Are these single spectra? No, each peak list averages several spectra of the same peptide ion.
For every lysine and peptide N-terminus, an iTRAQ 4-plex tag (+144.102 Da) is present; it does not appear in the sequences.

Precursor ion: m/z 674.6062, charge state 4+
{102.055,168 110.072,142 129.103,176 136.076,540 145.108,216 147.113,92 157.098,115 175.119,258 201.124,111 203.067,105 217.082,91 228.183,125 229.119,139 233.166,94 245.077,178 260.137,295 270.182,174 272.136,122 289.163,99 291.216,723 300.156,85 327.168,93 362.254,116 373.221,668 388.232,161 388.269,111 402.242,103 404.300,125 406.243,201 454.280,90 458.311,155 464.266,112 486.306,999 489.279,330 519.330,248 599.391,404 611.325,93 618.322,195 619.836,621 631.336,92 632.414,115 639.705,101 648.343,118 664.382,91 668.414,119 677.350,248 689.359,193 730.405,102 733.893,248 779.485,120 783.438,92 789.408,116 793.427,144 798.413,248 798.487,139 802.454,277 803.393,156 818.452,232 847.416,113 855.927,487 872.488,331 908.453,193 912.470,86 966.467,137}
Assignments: y1 (175.12) | y2 (289.16) | y3 (388.23) | y4 (489.28) | y5 (618.32) | y6 (689.36) | y8 (966.47) | y9^2+ (619.84) | y10^2+ (677.35) | y11^2+ (733.89) | y12^2+ (798.41) | y13^2+ (855.93) | y14^2+ (912.47) | b1 (260.14) | b2 (373.22) | b3 (486.31) | b4 (599.39) | b7 (872.49) | y2-NH3 (272.14) | y9-NH3^2+ (611.33) | y12-H2O^2+ (789.41) | y13-NH3^2+ (847.42) | b5-H2O (668.41) | b6-H2O (783.44) | a3 (458.31) | int. LS (201.12) | int. SD (203.07) | int. DE-CO (217.08) | int. LD (229.12) | int. DE (245.08) | int. DAL (300.16) | int. LDKY (664.38) | Imm-E (102.06) | Imm-Y (136.08) | cleaved tag (145.11)
Ranked matches:
1. DIILSDALDELDKYNAETVNR - very high
Theoretical neutral mass: 2694.3956 Da
Residues whose order the peaks leave open: S5-A7, Y14-N15

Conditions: Sample organism: Plasmodium falciparum. The experiment used HCD for fragmentation.